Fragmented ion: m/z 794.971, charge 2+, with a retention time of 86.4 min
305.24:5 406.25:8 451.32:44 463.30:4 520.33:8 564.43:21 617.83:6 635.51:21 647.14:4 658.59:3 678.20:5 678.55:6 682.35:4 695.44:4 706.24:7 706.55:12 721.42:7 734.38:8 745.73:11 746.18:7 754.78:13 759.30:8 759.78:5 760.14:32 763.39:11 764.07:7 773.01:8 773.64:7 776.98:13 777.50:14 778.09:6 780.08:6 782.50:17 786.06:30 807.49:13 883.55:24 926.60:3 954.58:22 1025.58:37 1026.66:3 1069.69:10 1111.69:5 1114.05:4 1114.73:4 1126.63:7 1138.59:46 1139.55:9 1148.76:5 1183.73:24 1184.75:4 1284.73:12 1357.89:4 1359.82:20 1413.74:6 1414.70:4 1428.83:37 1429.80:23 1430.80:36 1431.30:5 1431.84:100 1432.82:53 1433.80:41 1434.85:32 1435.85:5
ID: (tmtpro)-TGGWTFALK(tmtpro)
Match probability: 99%
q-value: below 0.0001
Precursor neutral mass: 1587.927 Da
Labelled peaks: {"b1": 406.25, "y1": 451.32, "b2": 463.30, "b3": 520.33, "y2": 564.43, "y3": 635.51, "b4": 706.55, "y4": 782.50, "p-H2O²⁺": 786.06, "b5": 807.49, "y5": 883.55, "a6": 926.60, "b6": 954.58, "b7": 1025.58, "b7 13C": 1026.66, "y6": 1069.69, "y7": 1126.63, "b8": 1138.59, "b8 13C": 1139.55, "y8": 1183.73, "y8 13C": 1184.75}

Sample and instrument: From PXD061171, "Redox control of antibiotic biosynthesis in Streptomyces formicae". This one is from Streptomyces formicae. Conditions of this sample: material: whole-cell biomass; medium: SFM agar; time: 5 days growth. The proteins underwent trypsin digestion. The measurements used Orbitrap Eclipse as the mass spectrometer and CID for fragmentation. Fragments were measured at unit resolution, so match them within 0.5 m/z.